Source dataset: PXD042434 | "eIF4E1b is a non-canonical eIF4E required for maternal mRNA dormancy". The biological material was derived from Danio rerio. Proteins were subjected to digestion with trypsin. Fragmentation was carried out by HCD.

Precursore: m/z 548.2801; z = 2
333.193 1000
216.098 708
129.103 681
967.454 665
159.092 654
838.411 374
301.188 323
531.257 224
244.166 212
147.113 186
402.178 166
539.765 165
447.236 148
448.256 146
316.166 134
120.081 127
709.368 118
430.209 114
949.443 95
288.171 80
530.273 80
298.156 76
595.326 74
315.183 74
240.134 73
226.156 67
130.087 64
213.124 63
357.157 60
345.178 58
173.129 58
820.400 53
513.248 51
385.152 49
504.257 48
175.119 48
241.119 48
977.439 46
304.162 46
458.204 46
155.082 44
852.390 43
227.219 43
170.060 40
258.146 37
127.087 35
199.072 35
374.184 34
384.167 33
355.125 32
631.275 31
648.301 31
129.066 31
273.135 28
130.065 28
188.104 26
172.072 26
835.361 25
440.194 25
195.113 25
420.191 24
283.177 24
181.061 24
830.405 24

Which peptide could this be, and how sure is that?
KEENFFGPK
Match probability: 99%

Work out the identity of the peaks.
y1 +K 147.113, y2 +P 244.166, y3 +G 301.188, y4 +F 448.256, y5 +F 595.326, y6 +N 709.368, y7 +E 838.411, y8 +E 967.454, b2 +KE 258.146, b5 +ENF 648.301, b7 +FG 852.390, b8 +P 949.443, y1-H2O 129.103, y1-NH3 130.087, y2-H2O 226.156, y3-H2O 283.177, y7-H2O 820.400, b2-H2O 240.134, b2-NH3 241.119, b5-NH3 631.275, b7-NH3 835.361, prec-NH3++ 539.765, Imm-F 120.081

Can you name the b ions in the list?
b2, b5, b7 and b8.

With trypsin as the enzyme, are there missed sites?
1, located after K1.

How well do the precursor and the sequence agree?
We calculate m/z 548.2771, so the error is +5.5 ppm.